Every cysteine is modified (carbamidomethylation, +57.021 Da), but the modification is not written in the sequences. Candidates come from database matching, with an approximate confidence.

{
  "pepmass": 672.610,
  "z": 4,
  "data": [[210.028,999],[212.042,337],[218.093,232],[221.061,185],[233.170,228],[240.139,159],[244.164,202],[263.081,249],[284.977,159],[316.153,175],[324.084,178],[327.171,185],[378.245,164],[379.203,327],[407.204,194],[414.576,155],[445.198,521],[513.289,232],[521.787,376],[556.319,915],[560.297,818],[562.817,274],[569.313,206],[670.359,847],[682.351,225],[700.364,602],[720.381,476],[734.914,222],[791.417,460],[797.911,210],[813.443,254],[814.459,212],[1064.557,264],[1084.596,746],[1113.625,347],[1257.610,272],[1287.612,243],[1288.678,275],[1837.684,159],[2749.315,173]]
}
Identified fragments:
y5	556.319
y6	670.359
y10	1084.596
b6	700.364
b7	813.443
b9²⁺	521.787
b11	1288.678
y6-NH3²⁺	327.171
b2-NH3	240.139
b6-H2O	682.351
Peptide call: KQVETNLQTVFISDPFAVNPVNAR (confidence 0.90)
Monoisotopic mass: 2686.4079 Da
Explained intensity: 34%
Protein match: DNA-directed RNA polymerase, mitochondrial (RPO41, P13433)
Residues: 1128-1151
Order taken from the database: K1-N6, Q8-T9, V10-F11, I12-D14, P15-V18, P20-R24

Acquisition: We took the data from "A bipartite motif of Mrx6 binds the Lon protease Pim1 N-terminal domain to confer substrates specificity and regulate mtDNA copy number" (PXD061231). In terms of species, the sample is from Saccharomyces cerevisiae. Recorded for this sample: material: mitochondria. Digestion of the proteins employed trypsin. These spectra were measured on impact II. Peaks come from MaxQuant's processed lists, in which most multiply charged fragments are given as 1+.